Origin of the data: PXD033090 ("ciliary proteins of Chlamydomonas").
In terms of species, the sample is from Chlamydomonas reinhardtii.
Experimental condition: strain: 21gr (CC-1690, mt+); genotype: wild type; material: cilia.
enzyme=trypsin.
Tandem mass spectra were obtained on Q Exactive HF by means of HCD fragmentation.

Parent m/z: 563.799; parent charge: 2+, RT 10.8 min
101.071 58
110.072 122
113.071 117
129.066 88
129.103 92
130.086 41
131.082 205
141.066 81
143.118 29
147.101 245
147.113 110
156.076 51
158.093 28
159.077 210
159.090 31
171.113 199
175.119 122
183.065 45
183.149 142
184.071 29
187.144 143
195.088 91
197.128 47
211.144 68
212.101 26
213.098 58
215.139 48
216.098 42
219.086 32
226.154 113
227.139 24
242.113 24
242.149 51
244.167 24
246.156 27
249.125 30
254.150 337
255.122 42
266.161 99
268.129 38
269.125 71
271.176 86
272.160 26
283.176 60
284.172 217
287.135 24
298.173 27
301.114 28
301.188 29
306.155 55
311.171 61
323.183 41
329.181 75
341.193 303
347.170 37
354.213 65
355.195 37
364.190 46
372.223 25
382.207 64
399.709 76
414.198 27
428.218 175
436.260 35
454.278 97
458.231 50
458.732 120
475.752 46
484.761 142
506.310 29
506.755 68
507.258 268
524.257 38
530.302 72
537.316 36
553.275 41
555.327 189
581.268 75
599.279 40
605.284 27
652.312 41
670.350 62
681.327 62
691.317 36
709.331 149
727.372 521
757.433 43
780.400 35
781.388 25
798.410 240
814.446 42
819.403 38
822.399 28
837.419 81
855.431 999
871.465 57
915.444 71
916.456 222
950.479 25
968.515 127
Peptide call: GTLGAGDTLGHK (confidence 99%)
Mods: none
Elemental formula: C47H79N15O17
Theoretical neutral mass: 1125.5778 Da
Share of listed intensity explained: 62%
Protein: Outer dynein arm protein 1 (ODA1, A8JF70)
Location: 19-30
Precursor neutral mass: 1125.583 Da
Ion assignments:
- 855.431: y9
- 727.372: y7
- 254.150: b3-H2O
- 341.193: y3
- 798.410: y8
- 284.172: y2
- 159.077: b2
- 131.082: a2
- 171.113: int. LG
- 555.327: y5
- 428.218: y9++
- 187.144: int. TL-CO
- 484.761: y10++
- 968.515: y10
- 110.072: imm H
- 147.113: y1
- 266.161: y2-H2O
- 454.278: y4
- 129.103: y1-H2O
- 195.088: int. GH
- 129.066: int. GA
- 141.066: b2-H2O
- 837.419: y9-H2O
- 399.709: y8++
- 329.181: b4
- 382.207: b5-H2O
- 670.350: y6
- 311.171: b4-H2O
- 101.071: int. GA-CO
- 242.149: int. LGA
- 215.139: int. TL
- 197.128: int. TL-H2O
- 364.190: y7++
- 475.752: y10-H2O++
- 130.086: y1-NH3
- 323.183: y3-H2O
- 537.316: y5-H2O
- 780.400: y8-H2O
- 301.188: a4
- 143.118: int. LG-CO
- 301.114: int. GAGD
- 272.160: b3
- 781.388: y8-NH3
- 244.167: a3